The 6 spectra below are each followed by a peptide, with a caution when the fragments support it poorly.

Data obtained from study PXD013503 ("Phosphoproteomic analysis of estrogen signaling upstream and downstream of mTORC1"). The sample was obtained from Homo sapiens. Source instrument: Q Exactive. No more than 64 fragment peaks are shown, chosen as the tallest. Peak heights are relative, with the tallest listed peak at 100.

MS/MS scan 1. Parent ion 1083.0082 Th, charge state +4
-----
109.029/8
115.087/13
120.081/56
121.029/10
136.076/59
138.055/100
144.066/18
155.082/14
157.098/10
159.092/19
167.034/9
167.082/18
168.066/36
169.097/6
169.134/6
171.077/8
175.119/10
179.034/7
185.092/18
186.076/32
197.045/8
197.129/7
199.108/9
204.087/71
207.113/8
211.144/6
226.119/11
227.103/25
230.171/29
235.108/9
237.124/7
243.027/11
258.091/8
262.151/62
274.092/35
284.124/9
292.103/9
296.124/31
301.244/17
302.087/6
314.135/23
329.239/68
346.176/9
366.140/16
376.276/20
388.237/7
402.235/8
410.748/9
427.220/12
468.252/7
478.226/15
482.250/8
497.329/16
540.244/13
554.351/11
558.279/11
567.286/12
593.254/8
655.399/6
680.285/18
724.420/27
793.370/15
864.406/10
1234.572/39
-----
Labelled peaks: nothing assigned
Sequences that fit: unassigned

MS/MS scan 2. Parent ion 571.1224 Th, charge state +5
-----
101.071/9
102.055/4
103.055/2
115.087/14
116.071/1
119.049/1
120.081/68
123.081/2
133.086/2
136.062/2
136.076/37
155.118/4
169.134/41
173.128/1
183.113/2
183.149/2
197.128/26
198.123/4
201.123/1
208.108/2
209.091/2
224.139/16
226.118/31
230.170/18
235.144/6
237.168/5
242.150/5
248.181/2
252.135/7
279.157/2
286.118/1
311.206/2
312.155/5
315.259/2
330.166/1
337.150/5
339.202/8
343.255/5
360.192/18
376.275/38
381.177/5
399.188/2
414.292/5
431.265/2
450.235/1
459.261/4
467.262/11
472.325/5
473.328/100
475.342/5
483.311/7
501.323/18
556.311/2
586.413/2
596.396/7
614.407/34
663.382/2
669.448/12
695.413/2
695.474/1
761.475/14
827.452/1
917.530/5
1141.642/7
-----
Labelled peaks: nothing assigned
Sequences that fit: no peptide assigned

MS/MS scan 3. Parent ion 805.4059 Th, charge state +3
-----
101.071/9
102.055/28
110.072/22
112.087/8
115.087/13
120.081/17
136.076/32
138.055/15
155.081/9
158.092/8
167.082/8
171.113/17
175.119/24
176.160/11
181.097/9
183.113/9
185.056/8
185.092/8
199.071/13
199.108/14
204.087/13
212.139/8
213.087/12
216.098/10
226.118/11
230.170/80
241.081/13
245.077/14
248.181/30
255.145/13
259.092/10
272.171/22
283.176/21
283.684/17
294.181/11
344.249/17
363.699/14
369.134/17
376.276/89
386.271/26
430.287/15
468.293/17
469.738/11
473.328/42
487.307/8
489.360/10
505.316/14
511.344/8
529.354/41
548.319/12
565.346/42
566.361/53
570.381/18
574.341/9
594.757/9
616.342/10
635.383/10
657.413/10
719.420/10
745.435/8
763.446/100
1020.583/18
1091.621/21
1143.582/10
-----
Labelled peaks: 175.119 is y1 +R | 272.171 is y2 +P | 468.293 is y4 +PV | 565.346 is y5 +P | 283.176 is y5^2 | 763.446 is y7 +PT | 1020.583 is y10 +GSL | 1091.621 is y11 +A | 386.271 is b1 +[TMT6plex]-R | 158.092 is y1-17 | 255.145 is y2-17 | 548.319 is y5-17 | 745.435 is y7-18 | 566.361 is b3-98 | 283.684 is b3-98^2 | 363.699 is b4-98^2 | 469.738 is b6-98^2 | 216.098 is int(AGS) | 294.181 is int(PPV) | 112.087 is imm(R-17) | 230.170 is whole tag
Sequences that fit: {"[TMT6plex]-RPT[Phospho]C[Carbamidomethyl]PDTSVAGSLPTPPVPR": 0.98}
Theoretical neutral mass: 2413.2028 Da; Error: -2.9 ppm; Protein match: Ras-specific guanine nucleotide-releasing factor RalGPS1 (RALGPS1, Q5JS13); Residues: 317-336

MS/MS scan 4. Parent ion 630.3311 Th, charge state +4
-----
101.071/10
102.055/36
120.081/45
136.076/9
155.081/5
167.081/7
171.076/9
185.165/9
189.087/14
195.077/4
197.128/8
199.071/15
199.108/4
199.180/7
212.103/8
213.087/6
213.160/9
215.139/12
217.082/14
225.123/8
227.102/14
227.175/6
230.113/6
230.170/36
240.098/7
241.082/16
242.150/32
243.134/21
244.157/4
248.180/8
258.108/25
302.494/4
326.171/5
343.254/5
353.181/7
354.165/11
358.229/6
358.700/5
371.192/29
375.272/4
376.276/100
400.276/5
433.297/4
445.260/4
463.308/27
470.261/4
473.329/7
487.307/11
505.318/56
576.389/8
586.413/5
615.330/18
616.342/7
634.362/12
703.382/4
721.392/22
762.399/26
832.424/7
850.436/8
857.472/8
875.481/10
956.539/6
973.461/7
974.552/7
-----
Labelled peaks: 376.276 is y1 +K[TMT6plex] | 505.318 is y2 +E | 634.362 is y3 +E | 721.392 is y4 +S | 850.436 is y5 +E | 358.229 is b1 +[TMT6plex]-Q | 445.260 is b2 +S | 973.461 is b6 | 487.307 is y2-18 | 244.157 is y2-18^2 | 616.342 is y3-18 | 703.382 is y4-18 | 832.424 is y5-18 | 615.330 is b4-98 | 762.399 is b5-98 | 875.481 is b6-98 | 974.552 is b7-98 | 171.076 is int(ST-18) | 185.165 is int(LV-28) | 189.087 is int(ST) | 199.071 is int(ES-18) | 199.180 is int(IL-28) | 213.160 is int(LV) | 215.139 is int(EI-28) | 217.082 is int(ES) | 225.123 is int(EI-18) | 227.175 is int(IL) | 230.113 is int(QE-28) | 240.098 is int(QE-18) | 242.150 is int(LQ) | 243.134 is int(EI) | 258.108 is int(QE) | 353.181 is int(LQE-18) | 371.192 is int(LQE) | 470.261 is int(VLQE) | 101.071 is imm(Q) | 102.055 is imm(E) | 120.081 is imm(F) | 230.170 is whole tag
Sequences that fit: {"[TMT6plex]-QSTS[Phospho]FLVLQEILESEEK[TMT6plex]": 0.55, "[TMT6plex]-QST[Phospho]SFLVLQEILESEEK[TMT6plex]": 0.35, "[TMT6plex]-QS[Phospho]TSFLVLQEILESEEK[TMT6plex]": 0.05}
Same sequence; the site is what is uncertain.
Protein match: PDZ and LIM domain protein 1 (PDLIM1, O00151); Residues: 212-228

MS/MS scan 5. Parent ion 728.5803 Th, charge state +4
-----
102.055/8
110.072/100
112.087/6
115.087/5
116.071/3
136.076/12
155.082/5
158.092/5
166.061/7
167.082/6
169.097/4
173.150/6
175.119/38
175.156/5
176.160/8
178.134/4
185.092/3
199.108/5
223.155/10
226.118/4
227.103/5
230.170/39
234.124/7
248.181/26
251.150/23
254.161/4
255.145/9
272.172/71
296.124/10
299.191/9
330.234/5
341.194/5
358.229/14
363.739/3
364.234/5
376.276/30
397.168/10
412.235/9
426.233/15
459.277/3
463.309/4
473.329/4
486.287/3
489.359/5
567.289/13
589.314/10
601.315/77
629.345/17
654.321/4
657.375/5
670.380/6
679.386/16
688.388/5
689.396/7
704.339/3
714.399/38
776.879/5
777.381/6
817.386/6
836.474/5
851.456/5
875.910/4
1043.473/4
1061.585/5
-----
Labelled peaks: nothing assigned
Sequences that fit: not identified

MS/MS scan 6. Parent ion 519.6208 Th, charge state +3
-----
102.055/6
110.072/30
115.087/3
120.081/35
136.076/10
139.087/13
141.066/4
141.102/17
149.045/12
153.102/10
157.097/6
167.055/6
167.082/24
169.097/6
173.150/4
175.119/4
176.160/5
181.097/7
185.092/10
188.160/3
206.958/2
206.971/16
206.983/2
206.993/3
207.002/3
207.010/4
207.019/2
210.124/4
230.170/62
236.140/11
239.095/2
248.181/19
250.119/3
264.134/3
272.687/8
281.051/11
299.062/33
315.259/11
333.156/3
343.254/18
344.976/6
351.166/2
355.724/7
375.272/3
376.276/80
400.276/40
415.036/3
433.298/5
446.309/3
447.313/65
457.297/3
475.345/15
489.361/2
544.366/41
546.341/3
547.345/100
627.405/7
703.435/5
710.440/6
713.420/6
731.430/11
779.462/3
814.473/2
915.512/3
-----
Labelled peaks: 376.276 is y1 +K[TMT6plex] | 447.313 is y2 +A | 544.366 is y3 +P | 272.687 is y3^2 | 343.254 is b1 +[TMT6plex]-I | 400.276 is b2 +G | 547.345 is b3 +F | 731.430 is b5 +PS | 627.405 is y4-98 | 713.420 is b5-18 | 814.473 is b6-18 | 915.512 is b7-98 | 315.259 is a1 | 703.435 is a5 | 141.102 is int(PA-28) | 157.097 is int(PS-28) | 167.082 is int(PS-18) | 169.097 is int(PA) | 185.092 is int(PS) | 120.081 is imm(F) | 230.170 is whole tag
Sequences that fit: {"[TMT6plex]-IGFPSTT[Phospho]PAK[TMT6plex]": 0.85, "[TMT6plex]-IGFPST[Phospho]TPAK[TMT6plex]": 0.10, "[TMT6plex]-IGFPS[Phospho]TTPAK[TMT6plex]": 0.05}
Same sequence; the site is what is uncertain.
Theoretical neutral mass: 1555.8417 Da; Error: -0.7 ppm; Protein match: CAP-Gly domain-containing linker protein 1 (CLIP1, P30622); Residues: 281-290